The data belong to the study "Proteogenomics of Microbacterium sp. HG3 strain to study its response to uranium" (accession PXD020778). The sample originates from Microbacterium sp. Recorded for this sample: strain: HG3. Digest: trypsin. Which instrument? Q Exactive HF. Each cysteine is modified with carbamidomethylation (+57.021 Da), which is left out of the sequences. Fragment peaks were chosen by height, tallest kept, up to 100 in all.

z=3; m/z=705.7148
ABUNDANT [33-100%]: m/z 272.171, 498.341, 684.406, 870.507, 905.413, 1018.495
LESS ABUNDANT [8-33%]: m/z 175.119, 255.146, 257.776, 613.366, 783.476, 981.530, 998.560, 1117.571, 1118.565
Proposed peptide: YPFRPDEIVQSVADLLPR (confident, 99%)
Theoretical neutral mass: 2114.1160 Da
Precursor error: +3.1 ppm
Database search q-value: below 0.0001
Interpreted peaks: 175.119 y(1), 272.171 y(2), 498.341 y(4), 613.366 y(5), 684.406 y(6), 783.476 y(7), 870.507 y(8), 998.560 y(9), 905.413 b(7), 1018.495 b(8), 1117.571 b(9), 255.146 y(2)-NH3, 981.530 y(9)-NH3